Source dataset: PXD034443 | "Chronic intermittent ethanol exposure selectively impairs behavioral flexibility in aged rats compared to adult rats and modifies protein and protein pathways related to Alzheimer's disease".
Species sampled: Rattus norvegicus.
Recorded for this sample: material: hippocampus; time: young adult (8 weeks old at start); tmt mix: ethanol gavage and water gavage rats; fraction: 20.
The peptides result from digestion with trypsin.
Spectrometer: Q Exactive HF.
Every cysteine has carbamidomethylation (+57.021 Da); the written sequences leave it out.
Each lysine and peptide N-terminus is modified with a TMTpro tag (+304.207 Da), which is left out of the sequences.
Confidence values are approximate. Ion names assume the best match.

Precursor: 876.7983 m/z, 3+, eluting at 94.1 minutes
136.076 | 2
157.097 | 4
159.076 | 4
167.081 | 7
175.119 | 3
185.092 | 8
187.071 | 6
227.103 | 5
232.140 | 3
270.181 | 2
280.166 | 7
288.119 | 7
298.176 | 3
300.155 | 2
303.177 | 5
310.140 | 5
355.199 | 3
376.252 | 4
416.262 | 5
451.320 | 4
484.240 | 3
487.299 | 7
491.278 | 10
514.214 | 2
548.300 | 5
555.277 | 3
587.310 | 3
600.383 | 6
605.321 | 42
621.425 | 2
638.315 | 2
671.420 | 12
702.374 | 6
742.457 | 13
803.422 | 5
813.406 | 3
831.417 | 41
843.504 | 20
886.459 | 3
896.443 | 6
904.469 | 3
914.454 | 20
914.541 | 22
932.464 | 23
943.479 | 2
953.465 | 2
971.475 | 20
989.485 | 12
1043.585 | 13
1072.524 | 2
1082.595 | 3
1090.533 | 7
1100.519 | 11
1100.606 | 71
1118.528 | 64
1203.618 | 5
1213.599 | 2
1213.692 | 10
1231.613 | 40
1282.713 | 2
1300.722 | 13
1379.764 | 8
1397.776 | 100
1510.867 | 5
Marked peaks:
157.097: internal PS-28
159.076: internal TG
167.081: internal PS-18
175.119: y1
185.092: internal PS
187.071: internal GE
227.103: internal PE
232.140: y2
280.166: internal LPS-18
288.119: internal ETG
298.176: internal LPS
300.155: internal GEL
303.177: y3
355.199: internal PSIG
376.252: b1
416.262: y4
484.240: internal PSIGE
487.299: y5
491.278: b2
514.214: internal PETGE
548.300: b3
555.277: internal PSIGEA
587.310: b4-18
600.383: y6
605.321: b4
671.420: y7
702.374: b5
742.457: y8
803.422: a6
813.406: b6-18
831.417: b6
843.504: y9
904.469: a7
914.454: b7-18
914.541: y10
932.464: b7
971.475: b8-18
989.485: b8
1043.585: y11
1082.595: y12-18
1090.533: a9
1100.519: b9-18
1100.606: y12
1118.528: b9
1203.618: a10
1213.599: b10-18
1213.692: y13
1231.613: b10
1282.713: y14-18
1300.722: y14
1379.764: y15-18
1397.776: y15
1510.867: y16
Candidate peptides:
* ADGGPETGELPSIGEATAALALAGR (confident, 99%)
Modified residues: only the fixed ones
Formula: C106[13C]7H187N29[15N]2O40
Theoretical neutral mass: 2627.3727 Da
Error: +0.1 ppm
Matched intensity: 96%
Bond coverage: 24 of 24
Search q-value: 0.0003
Measured neutral mass: 2627.373 Da
Order taken from the database: none